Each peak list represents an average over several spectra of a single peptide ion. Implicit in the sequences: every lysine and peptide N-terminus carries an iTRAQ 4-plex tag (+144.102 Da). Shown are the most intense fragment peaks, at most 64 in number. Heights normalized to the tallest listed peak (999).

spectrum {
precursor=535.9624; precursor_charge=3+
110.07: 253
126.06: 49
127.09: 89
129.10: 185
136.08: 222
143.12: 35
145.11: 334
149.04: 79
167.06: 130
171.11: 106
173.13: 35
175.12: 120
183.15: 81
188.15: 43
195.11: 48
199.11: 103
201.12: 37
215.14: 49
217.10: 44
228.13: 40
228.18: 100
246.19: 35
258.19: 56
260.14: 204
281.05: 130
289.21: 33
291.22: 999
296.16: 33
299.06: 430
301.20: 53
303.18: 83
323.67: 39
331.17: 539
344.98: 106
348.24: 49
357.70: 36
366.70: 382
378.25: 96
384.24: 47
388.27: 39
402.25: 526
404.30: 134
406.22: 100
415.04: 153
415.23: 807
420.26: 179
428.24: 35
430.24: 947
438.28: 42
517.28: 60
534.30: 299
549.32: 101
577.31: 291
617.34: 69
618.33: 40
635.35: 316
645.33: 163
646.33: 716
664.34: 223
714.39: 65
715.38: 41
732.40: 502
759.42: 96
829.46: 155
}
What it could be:
1. DAVFSLPPTNEK, 99%
Elemental formula: C67[13C]6H116N16[15N]2O22
Calculated monoisotopic mass: 1604.8654 Da
Intensity explained: 73%
Order not shown by the fragments: none
Peak assignments:
291.22 y1
430.24 b3
415.23 y6++
646.33 b5-H2O
331.17 b2
402.25 a3
732.40 y5
366.70 y5++
145.11 whole tag
635.35 y4
534.30 y3
577.31 b4
664.34 b5
260.14 b1
420.26 y2
829.46 y6
171.11 int(AV)
199.11 int(PT)
549.32 a4
406.22 y6-H2O++
759.42 b6-H2O
303.18 a2
617.34 y4-H2O
714.39 y5-H2O
517.28 y3-NH3
195.11 int(PP)
715.38 y5-H2O isotope
618.33 y4-H2O isotope
201.12 int(SL)
357.70 y5-H2O++
173.13 int(SL-CO)
143.12 int(AV-CO)
296.16 int(PPT)

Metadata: Taxon: Plasmodium falciparum. Fragmentation method: HCD.